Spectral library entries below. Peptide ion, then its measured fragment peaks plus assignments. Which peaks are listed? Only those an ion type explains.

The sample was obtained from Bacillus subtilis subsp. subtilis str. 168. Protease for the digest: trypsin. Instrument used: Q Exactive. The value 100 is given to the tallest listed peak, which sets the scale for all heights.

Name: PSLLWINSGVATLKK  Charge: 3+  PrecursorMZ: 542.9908
129.103 100 y1-H2O
130.086 24 y1-NH3
147.113 22 y1
157.097 13 a2
159.092 34 immonium W
167.082 8 b2-H2O
185.092 13 b2
228.134 11 int. GVA
272.176 9 y5-NH3++
298.176 18 b3
411.257 23 b4
560.373 17 y5
597.337 26 b5
716.459 8 y7
803.492 11 y8
917.546 15 y9
Confidence: 99%

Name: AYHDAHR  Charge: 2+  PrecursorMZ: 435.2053
110.072 96 immonium H
112.087 1 immonium R-NH3
136.076 31 immonium Y
207.113 28 a2
209.105 1 int. AH
235.107 1 b2
253.093 10 int. HD
301.129 5 int. YH
309.148 3 y5-H2O++
312.179 2 y2
324.131 1 int. HDA
354.158 7 b3-H2O
372.168 5 b3
383.215 22 y3
461.190 2 int. HDAH
481.218 2 y4-NH3
487.195 1 b4
498.242 38 y4
635.301 100 y5
798.366 12 y6
Confidence: 98%